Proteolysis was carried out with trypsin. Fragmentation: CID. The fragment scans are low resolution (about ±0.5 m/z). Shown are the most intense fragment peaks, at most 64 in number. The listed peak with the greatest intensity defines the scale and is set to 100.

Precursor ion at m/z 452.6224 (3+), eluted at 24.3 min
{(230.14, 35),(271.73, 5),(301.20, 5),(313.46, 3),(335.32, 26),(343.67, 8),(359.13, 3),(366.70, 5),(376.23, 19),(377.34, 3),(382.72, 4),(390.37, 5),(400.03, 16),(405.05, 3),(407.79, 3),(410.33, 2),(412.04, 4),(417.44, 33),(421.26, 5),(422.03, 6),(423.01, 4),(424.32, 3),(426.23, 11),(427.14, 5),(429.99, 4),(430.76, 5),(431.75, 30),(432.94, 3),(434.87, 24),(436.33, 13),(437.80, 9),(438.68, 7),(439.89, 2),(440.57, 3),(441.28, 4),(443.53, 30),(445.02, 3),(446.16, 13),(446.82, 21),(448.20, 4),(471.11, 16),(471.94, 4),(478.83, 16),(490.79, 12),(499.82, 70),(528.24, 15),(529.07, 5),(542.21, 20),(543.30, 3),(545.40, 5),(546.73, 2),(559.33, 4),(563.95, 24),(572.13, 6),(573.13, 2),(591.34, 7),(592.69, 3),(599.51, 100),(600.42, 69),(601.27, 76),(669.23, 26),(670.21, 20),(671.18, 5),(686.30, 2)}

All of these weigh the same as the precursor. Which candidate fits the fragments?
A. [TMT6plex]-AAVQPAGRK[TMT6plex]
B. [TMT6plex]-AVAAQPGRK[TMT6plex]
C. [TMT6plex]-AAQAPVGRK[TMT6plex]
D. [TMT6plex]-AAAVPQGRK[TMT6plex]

Answer B: [TMT6plex]-AVAAQPGRK[TMT6plex]. Looking at matched b and y ions, we get 7 for A, 13 for B, 5 for C and 8 for D.

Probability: 0.99
Peak assignments: {"y1-NH3": 359.13, "y1": 376.23, "y1 iso1": 377.34, "b2": 400.03, "y6++": 443.53, "parent-H2O+++": 446.82, "b3": 471.11, "b3 iso1": 471.94, "y7++": 478.83, "b8++": 490.79, "y8++": 528.24, "b4": 542.21, "b4 iso1": 543.30, "y4-NH3": 669.23, "y4": 686.30}